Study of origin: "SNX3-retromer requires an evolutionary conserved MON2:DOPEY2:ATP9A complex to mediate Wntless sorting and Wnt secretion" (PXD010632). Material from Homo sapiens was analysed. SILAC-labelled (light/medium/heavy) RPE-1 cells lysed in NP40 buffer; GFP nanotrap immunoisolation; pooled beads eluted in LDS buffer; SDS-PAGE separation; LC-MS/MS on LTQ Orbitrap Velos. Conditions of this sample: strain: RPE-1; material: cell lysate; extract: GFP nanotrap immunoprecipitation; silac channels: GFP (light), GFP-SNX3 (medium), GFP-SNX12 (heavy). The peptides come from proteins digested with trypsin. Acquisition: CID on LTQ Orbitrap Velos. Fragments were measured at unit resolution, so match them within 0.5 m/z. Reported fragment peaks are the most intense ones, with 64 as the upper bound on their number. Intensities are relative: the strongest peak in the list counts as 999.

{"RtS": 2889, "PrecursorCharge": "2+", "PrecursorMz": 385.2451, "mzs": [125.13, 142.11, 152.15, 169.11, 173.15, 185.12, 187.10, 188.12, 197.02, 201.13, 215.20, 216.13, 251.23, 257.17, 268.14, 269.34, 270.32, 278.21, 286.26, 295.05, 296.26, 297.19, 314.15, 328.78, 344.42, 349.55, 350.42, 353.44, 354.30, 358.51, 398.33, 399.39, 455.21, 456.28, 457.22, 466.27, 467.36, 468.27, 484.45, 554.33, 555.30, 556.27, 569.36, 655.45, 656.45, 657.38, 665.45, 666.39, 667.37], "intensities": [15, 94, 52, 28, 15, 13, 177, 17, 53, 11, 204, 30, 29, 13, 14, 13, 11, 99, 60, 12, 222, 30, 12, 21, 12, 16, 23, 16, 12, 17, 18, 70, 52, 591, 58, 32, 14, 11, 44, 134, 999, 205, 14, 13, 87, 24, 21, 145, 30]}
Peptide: LTVGLTR[Label:13C(6)15N(4)]
Confidence: confident
Monoisotopic mass: 768.4733 Da
Mass error: +3.0 ppm
Share of listed intensity explained: 73%
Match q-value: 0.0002
Protein match: Fibronectin (FN1, P02751)
Protein positions: 1029-1035
Taxon: Homo sapiens
Observed mass: 768.476 Da
Fragment ions: a2 at 187.10 | b2 at 215.20 | y5++ at 278.21 | b3-H2O at 296.26 | y6++ at 328.78 | y3 at 399.39 | y4 at 456.28 | y4 iso1 at 457.22 | b5-H2O at 466.27 | b5 at 484.45 | y5 at 555.30 | y5 iso1 at 556.27 | y6 at 656.45 | y6 iso1 at 657.38